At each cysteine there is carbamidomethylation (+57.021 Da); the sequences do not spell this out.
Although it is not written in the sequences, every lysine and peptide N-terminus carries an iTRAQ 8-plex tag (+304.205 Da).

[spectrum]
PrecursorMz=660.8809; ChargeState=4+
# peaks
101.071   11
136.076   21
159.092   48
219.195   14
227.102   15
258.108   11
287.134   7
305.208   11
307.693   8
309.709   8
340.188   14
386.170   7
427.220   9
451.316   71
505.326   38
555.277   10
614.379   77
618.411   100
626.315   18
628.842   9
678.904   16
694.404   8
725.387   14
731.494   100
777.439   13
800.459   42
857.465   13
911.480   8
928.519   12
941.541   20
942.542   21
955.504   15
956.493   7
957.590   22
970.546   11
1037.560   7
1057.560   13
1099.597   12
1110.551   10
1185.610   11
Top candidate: SLLLPELSQAVQEQWYK - almost certain
Mass error: +6.1 ppm | Bonds covered: 10 of 16 | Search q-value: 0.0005 | From protein: TATA-binding protein interacting (TIP20) domain-containing protein (PTTT1_LOCUS8438, A0A8J9X1Z0) | Measured neutral mass: 2639.494 Da | Residues whose order the peaks leave open: S1-L2, P5-E6, L7-V11
Annotated peaks: 451.316 = y1, 614.379 = y2, 307.693 = y2(2+), 800.459 = y3, 928.519 = y4, 1057.560 = y5, 1185.610 = y6, 955.504 = y13(2+), 505.326 = b2, 618.411 = b3, 731.494 = b4, 957.590 = b6, 227.102 = PE internal, 258.108 = QE internal, 287.134 = SQA internal, 340.188 = LPE internal, 427.220 = PELS internal, 555.277 = PELSQ internal, 626.315 = PELSQA internal, 101.071 = immonium Q, 136.076 = immonium Y, 159.092 = immonium W

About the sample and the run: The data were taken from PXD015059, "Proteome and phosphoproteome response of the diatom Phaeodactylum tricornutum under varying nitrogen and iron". Derived from Phaeodactylum tricornutum. The sample was digested using trypsin. The instrument in this experiment was LTQ Orbitrap Velos.